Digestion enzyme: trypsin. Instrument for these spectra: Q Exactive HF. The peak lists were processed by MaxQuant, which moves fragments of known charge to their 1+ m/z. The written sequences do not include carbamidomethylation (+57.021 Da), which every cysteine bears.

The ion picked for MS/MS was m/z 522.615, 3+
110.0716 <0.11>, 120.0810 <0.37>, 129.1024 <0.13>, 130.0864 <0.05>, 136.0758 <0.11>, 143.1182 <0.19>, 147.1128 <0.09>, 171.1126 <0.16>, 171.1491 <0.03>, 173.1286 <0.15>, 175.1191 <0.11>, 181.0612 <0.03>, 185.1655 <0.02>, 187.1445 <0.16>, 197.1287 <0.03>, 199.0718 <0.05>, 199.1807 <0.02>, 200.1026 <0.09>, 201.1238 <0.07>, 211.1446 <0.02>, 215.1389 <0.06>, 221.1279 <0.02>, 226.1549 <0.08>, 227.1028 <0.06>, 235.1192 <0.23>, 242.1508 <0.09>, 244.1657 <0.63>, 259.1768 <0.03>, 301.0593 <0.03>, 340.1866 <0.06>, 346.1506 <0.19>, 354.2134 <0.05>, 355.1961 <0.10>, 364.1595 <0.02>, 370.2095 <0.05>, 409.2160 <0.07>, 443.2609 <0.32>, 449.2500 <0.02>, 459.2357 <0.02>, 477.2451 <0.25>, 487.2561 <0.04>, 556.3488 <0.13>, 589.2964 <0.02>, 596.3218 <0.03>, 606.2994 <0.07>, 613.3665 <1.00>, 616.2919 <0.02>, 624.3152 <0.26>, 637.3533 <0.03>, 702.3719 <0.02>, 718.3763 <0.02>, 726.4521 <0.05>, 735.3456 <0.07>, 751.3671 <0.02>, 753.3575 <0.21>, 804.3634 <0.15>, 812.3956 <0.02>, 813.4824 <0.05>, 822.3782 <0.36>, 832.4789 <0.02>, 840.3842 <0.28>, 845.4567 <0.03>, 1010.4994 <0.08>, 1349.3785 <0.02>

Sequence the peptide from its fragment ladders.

The precursor ion at m/z 522.615 carries charge 3+, so its neutral mass is 1564.823 Da.

y series, C-terminal residue first, counted from water plus a proton (19.018):
y1 147.1128: +128.0950 = K
y2 244.1657: +97.0529 = P
y4 443.2609: +199.0952 = maybe A + Q; order not shown
y5 556.3488: +113.0879 = L/I
y6 613.3665: +57.0177 = G
y7 726.4521: +113.0856 = L/I
y8 813.4824: +87.0303 = S
The gap from the last y ion to the whole peptide (MH+) is 752.35, which corresponds to unidentified residues

b series | from N-terminus | start H+ (1.007):
b2 235.1192: +234.1119 = maybe A + Y, or F + S, or H + P; order not shown
b3 364.1595: +129.0403 = E
b4 477.2451: +113.0856 = L/I
b5 624.3152: +147.0701 = F
b6 753.3575: +129.0423 = E
b7 840.3842: +87.0267 = S
b9 1010.4994: +170.1152 = maybe A + V, or G + L/I; order not shown

Putting the steps together: [gap 234.1119]ELFESLGL[gap 199.0952]PK. This is not a full sequence. L = Leu or Ile.

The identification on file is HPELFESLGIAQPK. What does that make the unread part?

234.1119 = HP (calculated 234.112)
199.0952 = AQ (calculated 199.096)
The peptide's calculated mass is 1564.825 Da.

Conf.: 0.99
Annotated peaks: 147.1128 [y1] | 244.1657 [y2] | 443.2609 [y4] | 556.3488 [y5] | 613.3665 [y6] | 726.4521 [y7] | 813.4824 [y8] | 235.1192 [b2] | 364.1595 [b3] | 477.2451 [b4] | 624.3152 [b5] | 753.3575 [b6] | 840.3842 [b7] | 1010.4994 [b9] | 129.1024 [y1-H2O] | 130.0864 [y1-NH3] | 226.1549 [y2-H2O] | 354.2134 [y3-H2O] | 355.1961 [y3-NH3] | 346.1506 [b3-H2O] | 459.2357 [b4-H2O] | 606.2994 [b5-H2O] | 735.3456 [b6-H2O] | 822.3782 [b7-H2O] | 449.2500 [a4] | 596.3218 [a5] | 812.3956 [a7] | 143.1182 [LG-CO internal] | 171.1126 [LG internal] | 173.1286 [SL-CO internal] | 200.1026 [AQ internal] | 201.1238 [SL internal] | 227.1028 [PE internal] | 242.1508 [GIA internal] | 340.1866 [PEL internal] | 370.2095 [GIAQ internal] | 487.2561 [PELF internal] | 110.0716 [imm. H] | 120.0810 [imm. F]